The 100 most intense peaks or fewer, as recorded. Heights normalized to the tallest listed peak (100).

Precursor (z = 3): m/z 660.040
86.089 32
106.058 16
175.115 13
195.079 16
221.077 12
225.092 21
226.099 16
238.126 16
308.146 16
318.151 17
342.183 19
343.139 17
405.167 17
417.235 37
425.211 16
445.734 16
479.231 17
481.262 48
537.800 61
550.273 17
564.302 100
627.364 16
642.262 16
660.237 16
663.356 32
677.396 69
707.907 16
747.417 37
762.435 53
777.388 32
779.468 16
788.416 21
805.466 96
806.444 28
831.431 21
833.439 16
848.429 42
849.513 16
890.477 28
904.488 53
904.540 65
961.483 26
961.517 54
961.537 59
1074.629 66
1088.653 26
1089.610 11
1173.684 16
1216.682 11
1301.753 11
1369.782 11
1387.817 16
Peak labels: 564.302: y4 | 677.396: y5 | 805.466: y6 | 904.540: y7 | 1088.653: y9 | 1216.682: y10 | 663.356: b7 | 762.435: b8 | 890.477: b9 | 961.517: b10 | 481.262: b10^2+ | 537.800: b11^2+ | 1173.684: b12 | 1301.753: b13 | 707.907: b14^2+ | 788.416: y6-NH3 | 1369.782: y12-NH3
Leading candidate: IGGQVHAVQALVQLFLER
Conf.: highly likely, 90%
Modifications: none
Chemical formula: C90H148N26O24
Theoretical neutral mass: 1977.1160 Da
Matched intensity: 47%
Bond coverage: 8 of 17
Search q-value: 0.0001
Protein: Wings apart-like protein homolog (WAPL, Q7Z5K2)
Protein positions: 1026-1043

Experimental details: organism=Homo sapiens. enzyme=trypsin. Instrument = TripleTOF 5600.